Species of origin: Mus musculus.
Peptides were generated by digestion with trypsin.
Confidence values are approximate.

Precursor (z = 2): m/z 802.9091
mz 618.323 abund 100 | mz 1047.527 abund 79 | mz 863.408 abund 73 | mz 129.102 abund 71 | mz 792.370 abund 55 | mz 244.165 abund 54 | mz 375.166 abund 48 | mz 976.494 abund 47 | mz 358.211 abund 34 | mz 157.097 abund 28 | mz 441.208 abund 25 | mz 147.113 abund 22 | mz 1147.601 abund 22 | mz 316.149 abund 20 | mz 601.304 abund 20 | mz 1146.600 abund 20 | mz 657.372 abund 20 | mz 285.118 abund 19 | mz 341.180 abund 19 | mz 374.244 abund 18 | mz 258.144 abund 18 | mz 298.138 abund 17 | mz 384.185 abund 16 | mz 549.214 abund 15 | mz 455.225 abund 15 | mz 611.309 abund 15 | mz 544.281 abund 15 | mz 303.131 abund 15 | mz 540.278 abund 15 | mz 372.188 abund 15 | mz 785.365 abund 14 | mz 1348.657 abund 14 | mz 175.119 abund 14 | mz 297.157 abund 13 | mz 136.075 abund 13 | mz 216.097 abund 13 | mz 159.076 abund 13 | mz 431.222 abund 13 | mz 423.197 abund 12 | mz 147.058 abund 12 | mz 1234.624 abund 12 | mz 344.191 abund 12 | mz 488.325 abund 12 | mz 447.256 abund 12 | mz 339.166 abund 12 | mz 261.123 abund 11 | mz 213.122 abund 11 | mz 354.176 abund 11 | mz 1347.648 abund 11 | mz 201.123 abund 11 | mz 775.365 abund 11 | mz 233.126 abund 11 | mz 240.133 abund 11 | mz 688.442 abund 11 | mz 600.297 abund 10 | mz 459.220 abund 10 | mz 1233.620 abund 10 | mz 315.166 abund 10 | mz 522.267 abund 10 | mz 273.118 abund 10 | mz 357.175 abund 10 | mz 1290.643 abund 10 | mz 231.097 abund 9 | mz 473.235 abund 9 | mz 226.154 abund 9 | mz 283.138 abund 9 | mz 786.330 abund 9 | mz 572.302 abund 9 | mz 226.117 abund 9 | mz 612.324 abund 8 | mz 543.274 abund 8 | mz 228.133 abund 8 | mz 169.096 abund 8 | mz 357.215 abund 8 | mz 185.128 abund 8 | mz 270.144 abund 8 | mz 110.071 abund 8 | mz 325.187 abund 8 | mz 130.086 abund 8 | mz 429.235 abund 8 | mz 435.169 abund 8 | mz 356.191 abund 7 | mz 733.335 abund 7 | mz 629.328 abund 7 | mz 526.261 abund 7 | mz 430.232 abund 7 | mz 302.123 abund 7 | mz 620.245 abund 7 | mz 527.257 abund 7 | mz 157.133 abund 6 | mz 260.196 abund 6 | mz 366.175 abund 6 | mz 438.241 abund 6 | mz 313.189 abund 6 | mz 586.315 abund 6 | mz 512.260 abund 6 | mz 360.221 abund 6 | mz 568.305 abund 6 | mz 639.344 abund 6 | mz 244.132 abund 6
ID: GVTGGSVAIAC[+71.0371]PYNPK
Match confidence: probable
Modified residues: propionamide on C11
Calculated mass: 1603.8028 Da
Mass error: +0.5 ppm
Share of listed intensity explained: 65%
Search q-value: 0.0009
Protein: Polymeric immunoglobulin receptor (Pigr, O70570)
Species: Mus musculus
Interpreted peaks:
- y5, 618.323
- y9, 1047.527
- y7, 863.408
- a2, 129.102
- y6, 792.370
- y2, 244.165
- int PYN, 375.166
- y8, 976.494
- y3, 358.211
- b2, 157.097
- b6-H2O, 441.208
- y1, 147.113
- y10 isotope, 1147.601
- y5-NH3, 601.304
- y10, 1146.600
- y3-NH3, 341.180
- b3, 258.144
- int C[+71.0371]PYN, 549.214
- b8-H2O, 611.309
- int TGGS, 303.131
- b7-H2O, 540.278
- b5, 372.188
- b4-H2O, 297.157
- imm. Y, 136.075
- int TGG, 216.097
- int TG, 159.076
- a6, 431.222
- y11 isotope, 1234.624
- a5, 344.191
- int PY, 261.123
- b5-H2O, 354.176
- int VT, 201.123
- int PY-CO, 233.126
- b3-H2O, 240.133
- b6, 459.220
- y11, 1233.620
- b4, 315.166
- y12, 1290.643
- y2-H2O, 226.154
- int AI, 185.128
- y1-NH3, 130.086
- int C[+71.0371]PY, 435.169
- b8, 629.328
- int AI-CO, 157.133